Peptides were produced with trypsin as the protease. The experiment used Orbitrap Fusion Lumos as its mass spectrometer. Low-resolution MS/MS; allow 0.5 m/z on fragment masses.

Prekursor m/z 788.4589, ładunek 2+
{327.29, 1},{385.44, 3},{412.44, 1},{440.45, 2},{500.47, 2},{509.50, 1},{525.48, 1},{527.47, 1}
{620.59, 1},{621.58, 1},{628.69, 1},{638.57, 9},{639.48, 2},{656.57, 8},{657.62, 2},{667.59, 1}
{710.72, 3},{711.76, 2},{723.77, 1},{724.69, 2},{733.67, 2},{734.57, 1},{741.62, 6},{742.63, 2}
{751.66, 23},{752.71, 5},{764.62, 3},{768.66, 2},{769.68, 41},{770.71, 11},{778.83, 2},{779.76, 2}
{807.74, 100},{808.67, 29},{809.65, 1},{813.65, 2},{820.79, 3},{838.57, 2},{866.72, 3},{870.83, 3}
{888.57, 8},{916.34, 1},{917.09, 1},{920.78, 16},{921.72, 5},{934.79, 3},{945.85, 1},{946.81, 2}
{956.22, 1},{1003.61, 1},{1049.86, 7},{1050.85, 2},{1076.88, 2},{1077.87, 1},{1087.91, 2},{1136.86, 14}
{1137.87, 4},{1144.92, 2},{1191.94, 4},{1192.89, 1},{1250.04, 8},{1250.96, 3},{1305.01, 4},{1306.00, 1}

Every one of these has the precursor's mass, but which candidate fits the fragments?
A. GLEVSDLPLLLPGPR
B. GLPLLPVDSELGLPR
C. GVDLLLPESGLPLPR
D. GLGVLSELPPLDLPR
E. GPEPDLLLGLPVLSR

D (GLGVLSELPPLDLPR). Matched b and y ion counts: 2 for A, 3 for B, 4 for C, 18 for D and 2 for E.

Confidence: 0.99
Annotation: 385.44 [y3], 440.45 [b5], 638.57 [b7-H2O], 639.48 [b7-H2O iso1], 656.57 [b7], 657.62 [b7 iso1], 710.72 [y6], 711.76 [y6 iso1], 741.62 [a8], 751.66 [b8-H2O], 752.71 [b8-H2O iso1], 769.68 [b8], 770.71 [b8 iso1], 807.74 [y7], 808.67 [y7 iso1], 866.72 [b9], 920.78 [y8], 921.72 [y8 iso1], 1049.86 [y9], 1050.85 [y9 iso1], 1136.86 [y10], 1137.87 [y10 iso1], 1191.94 [b12], 1192.89 [b12 iso1], 1250.04 [y11], 1250.96 [y11 iso1], 1305.01 [b13], 1306.00 [b13 iso1]